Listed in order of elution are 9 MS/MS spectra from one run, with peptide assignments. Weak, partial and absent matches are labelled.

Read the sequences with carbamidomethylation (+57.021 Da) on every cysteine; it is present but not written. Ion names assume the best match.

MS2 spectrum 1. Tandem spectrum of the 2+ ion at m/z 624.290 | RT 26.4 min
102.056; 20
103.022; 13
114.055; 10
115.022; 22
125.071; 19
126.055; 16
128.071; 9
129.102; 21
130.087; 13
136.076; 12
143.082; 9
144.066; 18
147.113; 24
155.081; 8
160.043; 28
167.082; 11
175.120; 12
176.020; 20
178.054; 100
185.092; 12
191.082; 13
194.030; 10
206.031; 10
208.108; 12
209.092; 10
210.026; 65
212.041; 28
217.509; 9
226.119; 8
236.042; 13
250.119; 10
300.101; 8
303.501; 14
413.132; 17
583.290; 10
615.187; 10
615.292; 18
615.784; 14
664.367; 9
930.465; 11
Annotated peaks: no assignments
Candidate peptides: no reliable match

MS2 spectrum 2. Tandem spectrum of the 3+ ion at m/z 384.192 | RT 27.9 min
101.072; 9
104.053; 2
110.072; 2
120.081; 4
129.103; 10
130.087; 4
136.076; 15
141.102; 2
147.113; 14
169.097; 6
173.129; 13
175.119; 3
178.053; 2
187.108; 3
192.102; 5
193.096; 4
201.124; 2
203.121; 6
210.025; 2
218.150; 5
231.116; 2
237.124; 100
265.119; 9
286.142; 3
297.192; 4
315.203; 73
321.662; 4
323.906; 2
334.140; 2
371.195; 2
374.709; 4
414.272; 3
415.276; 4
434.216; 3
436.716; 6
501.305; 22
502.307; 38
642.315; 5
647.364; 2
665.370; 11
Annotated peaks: no assignments
Candidate peptides: no confident match

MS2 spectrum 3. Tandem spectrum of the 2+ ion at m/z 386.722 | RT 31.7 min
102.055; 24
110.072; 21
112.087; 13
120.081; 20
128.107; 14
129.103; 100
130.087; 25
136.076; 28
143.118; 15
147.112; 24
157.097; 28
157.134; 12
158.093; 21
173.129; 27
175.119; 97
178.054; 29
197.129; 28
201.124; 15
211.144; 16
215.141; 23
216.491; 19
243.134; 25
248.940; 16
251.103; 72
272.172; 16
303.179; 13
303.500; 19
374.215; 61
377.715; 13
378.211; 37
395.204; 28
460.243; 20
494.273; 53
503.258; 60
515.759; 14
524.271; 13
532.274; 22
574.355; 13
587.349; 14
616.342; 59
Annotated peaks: a2 (129.103), y1 (175.119), y4 (374.215), y5 (503.258), y6 (616.342), b2 (157.097), int(LE) (243.134), imm(E) (102.055), int(LE-CO) (215.141), y1-NH3 (158.093), p-H2O²⁺ (377.715), imm(R-NH3) (112.087), y3 (303.179)
Candidate peptides:
1. GVLEAAGR (90%)

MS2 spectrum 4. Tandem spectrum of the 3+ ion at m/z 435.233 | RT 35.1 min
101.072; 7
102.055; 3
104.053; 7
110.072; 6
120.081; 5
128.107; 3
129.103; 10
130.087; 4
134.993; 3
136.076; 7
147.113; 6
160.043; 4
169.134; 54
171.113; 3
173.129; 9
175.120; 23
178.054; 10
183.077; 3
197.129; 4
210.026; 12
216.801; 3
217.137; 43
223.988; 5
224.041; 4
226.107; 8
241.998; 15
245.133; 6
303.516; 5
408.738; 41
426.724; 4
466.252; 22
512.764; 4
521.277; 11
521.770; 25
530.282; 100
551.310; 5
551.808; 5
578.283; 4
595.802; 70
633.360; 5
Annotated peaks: y9²⁺ (530.282), y10²⁺ (595.802), a2 (217.137), y7²⁺ (408.738), y9-NH3²⁺ (521.770), y1 (175.120), y8²⁺ (466.252), y9-H2O²⁺ (521.277), imm(M) (104.053), imm(Q) (101.072), b2 (245.133), imm(E) (102.055), int(GL) (171.113)
Candidate peptides:
1. LMQDSGLRVER (90%)

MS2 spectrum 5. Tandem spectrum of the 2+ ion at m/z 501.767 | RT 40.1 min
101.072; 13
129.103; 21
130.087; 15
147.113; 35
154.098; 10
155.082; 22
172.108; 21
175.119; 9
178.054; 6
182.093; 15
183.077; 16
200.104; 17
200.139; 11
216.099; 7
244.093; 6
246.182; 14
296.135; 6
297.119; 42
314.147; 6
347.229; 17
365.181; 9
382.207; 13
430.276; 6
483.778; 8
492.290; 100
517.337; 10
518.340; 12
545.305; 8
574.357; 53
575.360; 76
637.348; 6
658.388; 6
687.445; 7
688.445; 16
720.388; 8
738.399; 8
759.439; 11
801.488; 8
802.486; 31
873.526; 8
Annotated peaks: y7 (759.439), y1 (175.119), y5 (545.305), a2 (216.099), y6 (658.388), b2 (244.093), y4 (430.276)
Candidate peptides:
1. NETLDAALR (90%)

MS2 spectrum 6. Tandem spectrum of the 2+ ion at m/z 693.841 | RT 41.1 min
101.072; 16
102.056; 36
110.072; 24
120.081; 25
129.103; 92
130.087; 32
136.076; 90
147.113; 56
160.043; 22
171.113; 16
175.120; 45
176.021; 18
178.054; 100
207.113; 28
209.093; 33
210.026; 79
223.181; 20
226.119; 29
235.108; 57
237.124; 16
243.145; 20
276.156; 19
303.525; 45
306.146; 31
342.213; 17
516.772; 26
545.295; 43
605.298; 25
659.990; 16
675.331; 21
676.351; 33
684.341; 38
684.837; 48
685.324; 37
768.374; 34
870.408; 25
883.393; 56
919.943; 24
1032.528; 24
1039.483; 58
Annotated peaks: imm(Y) (136.076), y10 (1039.483), b2 (235.108), y8 (883.393), p-H2O²⁺ (684.837), y1 (175.120), p-NH3²⁺ (685.324), y7 (768.374), a2 (207.113), y6 (605.298), imm(Q) (101.072)
Candidate peptides:
1. YAIGVDYGTQSGR (95%)

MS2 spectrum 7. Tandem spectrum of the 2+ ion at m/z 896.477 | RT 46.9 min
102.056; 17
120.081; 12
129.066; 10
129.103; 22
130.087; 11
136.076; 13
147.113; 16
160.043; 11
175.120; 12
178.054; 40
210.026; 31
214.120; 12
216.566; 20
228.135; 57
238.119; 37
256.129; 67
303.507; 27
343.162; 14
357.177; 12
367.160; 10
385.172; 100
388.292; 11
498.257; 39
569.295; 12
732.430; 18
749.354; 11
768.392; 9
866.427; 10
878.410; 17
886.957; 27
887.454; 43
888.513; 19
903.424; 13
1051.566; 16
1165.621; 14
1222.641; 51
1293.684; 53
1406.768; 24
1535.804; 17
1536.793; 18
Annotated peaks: no assignments
Candidate peptides: no peptide assigned

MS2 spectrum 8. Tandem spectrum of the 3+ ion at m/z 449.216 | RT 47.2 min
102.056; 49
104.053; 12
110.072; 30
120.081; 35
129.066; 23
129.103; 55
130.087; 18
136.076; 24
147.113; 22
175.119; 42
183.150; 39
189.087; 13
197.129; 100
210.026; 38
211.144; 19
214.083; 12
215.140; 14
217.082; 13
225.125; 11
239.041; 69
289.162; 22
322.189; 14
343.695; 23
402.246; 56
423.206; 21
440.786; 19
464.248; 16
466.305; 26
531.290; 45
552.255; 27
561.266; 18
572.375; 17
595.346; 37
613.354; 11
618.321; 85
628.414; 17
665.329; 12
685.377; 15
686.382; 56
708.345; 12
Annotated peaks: no assignments
Candidate peptides: no reliable match

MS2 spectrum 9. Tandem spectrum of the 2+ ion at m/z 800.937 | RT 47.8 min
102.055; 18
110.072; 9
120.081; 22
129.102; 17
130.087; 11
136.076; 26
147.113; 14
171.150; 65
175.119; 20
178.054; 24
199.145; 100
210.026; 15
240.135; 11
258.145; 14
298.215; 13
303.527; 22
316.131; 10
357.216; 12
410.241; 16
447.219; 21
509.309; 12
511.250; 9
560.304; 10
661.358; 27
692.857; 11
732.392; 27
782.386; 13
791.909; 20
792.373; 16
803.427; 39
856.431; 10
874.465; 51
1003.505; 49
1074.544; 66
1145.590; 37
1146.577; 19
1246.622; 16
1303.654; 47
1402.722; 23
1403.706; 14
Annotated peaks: no assignments
Candidate peptides: unknown

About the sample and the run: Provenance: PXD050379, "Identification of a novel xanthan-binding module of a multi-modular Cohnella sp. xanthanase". The sample material stems from Cohnella sp. A xanthan-degrading Cohnella sp. isolate from spoiled food thickener was grown on LB, glucose mineral medium or xanthan mineral medium. Culture supernatant secretomes (three biological replicates per medium) were compared by label-free proteomics to find xanthan-induced enzymes, leading to the xanthanase CspXan9 and its novel CBM66 xanthan-binding module. The sample: strain: 56 VKM B-36720; genome: JAZDQE000000000; material: culture supernatant (secretome); extract: in-gel tryptic digest. Digested with trypsin. Instrument and fragmentation method: Q Exactive HF, HCD.